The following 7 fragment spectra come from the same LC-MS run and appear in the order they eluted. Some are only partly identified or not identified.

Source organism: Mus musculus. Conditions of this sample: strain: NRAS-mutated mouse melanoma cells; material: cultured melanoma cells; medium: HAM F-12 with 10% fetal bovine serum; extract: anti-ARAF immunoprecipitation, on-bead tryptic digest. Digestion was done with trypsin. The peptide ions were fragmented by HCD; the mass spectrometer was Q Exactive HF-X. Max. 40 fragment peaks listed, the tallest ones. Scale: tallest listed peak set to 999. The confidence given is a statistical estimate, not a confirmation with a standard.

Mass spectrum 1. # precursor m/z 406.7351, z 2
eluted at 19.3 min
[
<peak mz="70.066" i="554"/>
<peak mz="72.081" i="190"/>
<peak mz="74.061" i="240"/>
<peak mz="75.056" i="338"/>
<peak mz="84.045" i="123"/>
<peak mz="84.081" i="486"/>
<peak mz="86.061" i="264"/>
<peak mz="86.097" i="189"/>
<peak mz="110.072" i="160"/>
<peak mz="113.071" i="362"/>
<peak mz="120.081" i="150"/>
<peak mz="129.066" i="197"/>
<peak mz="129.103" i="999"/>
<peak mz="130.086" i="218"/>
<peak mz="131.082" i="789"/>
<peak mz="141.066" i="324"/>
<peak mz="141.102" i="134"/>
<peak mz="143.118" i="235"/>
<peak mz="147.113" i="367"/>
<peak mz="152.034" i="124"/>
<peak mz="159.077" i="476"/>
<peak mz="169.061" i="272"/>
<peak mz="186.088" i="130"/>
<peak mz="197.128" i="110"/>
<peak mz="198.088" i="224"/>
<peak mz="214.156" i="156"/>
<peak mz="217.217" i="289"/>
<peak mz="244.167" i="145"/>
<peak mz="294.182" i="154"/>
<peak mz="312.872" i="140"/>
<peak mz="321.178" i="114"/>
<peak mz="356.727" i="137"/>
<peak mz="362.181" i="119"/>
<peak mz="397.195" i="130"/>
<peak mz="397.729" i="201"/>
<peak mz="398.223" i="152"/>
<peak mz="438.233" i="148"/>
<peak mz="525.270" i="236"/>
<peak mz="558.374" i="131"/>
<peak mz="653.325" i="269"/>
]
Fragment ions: no assignments
First choice: unidentified

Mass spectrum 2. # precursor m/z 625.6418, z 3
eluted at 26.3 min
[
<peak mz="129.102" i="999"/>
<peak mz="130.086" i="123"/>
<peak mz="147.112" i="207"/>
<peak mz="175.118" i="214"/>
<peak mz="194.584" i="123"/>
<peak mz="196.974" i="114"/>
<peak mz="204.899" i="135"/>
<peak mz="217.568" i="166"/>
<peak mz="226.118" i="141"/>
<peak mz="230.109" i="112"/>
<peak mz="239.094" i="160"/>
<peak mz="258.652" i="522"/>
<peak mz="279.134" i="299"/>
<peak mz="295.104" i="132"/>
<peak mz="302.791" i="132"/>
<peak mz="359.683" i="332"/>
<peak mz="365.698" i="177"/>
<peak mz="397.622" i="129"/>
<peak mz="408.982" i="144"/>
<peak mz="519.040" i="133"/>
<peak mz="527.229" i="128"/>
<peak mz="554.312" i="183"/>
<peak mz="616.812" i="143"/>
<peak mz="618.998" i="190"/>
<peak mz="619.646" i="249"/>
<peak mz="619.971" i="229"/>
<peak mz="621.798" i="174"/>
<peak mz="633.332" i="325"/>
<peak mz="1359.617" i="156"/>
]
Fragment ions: 175.118 -> y(1) +R; 258.652 -> y(4)++ +GQR; 359.683 -> y(6)++ +SD; 621.798 -> y(11)++; 633.332 -> b(5); 365.698 -> b(6)++ +P; 1359.617 -> b(12); 619.646 -> precursor-H2O+++; 619.971 -> precursor-NH3+++
First choice: LSRFEPPQSDSDGQRR, 0.90

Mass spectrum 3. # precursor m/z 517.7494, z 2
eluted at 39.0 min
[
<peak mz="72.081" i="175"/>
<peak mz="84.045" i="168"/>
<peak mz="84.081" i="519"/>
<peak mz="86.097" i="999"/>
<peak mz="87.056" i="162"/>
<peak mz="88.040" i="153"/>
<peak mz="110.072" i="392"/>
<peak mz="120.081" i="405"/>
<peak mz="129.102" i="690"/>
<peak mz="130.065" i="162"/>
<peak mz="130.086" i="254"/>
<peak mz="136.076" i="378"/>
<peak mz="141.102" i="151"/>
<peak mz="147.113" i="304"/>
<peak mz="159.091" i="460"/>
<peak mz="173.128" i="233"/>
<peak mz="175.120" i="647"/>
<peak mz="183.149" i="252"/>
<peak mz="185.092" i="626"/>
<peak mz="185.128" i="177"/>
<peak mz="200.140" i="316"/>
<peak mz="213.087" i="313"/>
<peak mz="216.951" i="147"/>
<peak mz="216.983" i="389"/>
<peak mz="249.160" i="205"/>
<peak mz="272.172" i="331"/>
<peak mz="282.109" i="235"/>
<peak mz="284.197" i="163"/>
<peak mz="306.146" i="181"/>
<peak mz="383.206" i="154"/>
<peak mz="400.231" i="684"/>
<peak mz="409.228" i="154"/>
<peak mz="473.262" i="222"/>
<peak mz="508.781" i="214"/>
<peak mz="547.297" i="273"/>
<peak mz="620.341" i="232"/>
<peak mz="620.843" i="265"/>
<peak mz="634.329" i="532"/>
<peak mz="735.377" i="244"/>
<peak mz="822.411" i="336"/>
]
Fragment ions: no assignments
First choice: none found

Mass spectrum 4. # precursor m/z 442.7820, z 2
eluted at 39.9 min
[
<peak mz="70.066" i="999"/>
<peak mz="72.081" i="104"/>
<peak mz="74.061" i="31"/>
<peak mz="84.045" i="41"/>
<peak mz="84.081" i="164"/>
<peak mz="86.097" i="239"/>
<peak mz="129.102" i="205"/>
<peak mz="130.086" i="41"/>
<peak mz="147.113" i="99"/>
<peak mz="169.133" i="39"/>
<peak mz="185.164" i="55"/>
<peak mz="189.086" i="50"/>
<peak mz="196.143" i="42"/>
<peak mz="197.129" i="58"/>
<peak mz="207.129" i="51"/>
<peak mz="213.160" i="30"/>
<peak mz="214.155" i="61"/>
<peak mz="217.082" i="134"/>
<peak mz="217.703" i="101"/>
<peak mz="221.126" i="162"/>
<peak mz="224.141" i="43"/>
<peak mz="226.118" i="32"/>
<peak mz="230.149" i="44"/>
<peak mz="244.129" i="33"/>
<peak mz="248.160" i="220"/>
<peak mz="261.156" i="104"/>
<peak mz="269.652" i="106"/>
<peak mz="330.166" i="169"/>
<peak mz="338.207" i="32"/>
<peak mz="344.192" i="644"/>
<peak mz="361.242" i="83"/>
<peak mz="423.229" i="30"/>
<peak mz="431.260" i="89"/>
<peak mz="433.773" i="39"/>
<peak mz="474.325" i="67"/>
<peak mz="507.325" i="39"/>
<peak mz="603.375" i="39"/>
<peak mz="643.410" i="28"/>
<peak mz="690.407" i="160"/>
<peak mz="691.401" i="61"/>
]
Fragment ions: 147.113 -> y(1) +K; 261.156 -> y(2) +N; 431.260 -> y(4) +LG; 643.410 -> y(6) +IV; 129.102 -> y(1)-H2O; 130.086 -> y(1)-NH3; 244.129 -> y(2)-NH3; 224.141 -> b(2)-H2O; 338.207 -> b(3)-NH3; 214.155 -> a(2); 433.773 -> precursor-H2O++; 72.081 -> imm. V; 84.045 -> imm. Q-NH3; 84.081 -> imm. K-NH3; 86.097 -> imm. L/I
First choice: QLIVLGNK, 0.80; alternatively something unlisted, 0.20

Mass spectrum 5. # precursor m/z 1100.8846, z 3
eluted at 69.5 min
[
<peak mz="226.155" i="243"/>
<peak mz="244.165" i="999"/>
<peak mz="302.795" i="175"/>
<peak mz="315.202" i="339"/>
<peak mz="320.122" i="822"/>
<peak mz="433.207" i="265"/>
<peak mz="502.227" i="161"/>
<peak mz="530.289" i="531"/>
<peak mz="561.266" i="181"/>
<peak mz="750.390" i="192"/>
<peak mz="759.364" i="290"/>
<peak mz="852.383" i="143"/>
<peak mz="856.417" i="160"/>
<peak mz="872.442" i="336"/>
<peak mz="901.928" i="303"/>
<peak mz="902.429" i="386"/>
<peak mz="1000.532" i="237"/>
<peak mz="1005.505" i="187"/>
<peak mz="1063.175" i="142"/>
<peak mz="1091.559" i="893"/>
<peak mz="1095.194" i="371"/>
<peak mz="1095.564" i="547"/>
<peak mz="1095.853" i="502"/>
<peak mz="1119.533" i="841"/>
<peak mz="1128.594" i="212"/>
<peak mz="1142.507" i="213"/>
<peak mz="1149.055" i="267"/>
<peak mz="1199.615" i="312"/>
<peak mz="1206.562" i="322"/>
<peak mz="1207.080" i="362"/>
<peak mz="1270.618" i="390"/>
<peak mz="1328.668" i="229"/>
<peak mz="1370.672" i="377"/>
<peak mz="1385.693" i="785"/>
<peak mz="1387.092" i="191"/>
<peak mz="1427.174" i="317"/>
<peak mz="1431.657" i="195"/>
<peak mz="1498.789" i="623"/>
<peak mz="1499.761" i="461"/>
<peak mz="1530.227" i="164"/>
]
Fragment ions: no assignments
First choice: no reliable match

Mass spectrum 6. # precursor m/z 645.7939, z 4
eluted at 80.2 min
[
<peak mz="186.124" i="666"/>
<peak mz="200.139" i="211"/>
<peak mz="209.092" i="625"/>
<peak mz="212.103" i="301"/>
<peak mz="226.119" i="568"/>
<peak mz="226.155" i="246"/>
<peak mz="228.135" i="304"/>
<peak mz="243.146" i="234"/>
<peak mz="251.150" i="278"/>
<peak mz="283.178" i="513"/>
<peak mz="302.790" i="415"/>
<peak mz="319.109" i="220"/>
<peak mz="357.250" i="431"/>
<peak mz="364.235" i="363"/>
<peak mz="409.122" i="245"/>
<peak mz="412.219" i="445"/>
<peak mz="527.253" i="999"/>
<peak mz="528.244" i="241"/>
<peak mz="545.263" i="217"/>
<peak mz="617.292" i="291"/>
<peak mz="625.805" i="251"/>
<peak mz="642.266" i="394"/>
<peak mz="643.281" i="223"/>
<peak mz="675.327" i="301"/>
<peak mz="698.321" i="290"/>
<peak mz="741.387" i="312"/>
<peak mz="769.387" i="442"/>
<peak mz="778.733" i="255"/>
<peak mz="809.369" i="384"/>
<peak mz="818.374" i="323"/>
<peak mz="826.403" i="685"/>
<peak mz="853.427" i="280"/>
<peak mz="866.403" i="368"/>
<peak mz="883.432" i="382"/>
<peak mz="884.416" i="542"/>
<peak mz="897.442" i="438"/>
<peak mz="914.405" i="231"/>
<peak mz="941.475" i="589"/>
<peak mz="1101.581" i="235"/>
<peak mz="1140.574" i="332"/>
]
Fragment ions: no assignments
First choice: no peptide assigned

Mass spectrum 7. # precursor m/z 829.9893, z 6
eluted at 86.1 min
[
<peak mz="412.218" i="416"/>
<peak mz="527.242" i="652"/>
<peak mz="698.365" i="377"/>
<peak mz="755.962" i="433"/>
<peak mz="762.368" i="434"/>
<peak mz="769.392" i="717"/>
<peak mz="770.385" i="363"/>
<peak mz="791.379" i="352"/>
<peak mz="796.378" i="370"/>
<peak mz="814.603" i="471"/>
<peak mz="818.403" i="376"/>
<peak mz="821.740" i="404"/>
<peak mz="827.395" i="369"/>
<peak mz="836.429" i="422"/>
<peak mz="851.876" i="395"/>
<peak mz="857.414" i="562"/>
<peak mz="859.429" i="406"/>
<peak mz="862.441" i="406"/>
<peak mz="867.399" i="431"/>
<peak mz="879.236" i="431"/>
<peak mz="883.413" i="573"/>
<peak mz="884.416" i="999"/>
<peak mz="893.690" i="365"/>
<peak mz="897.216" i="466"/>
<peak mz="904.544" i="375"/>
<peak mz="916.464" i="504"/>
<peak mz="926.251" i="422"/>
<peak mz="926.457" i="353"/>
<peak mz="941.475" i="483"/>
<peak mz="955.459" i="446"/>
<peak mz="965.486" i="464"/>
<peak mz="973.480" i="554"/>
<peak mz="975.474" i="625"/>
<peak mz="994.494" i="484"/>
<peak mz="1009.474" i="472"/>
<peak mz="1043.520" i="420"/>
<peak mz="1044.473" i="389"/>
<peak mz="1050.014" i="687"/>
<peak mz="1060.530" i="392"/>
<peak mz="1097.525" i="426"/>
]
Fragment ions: no assignments
First choice: no peptide assigned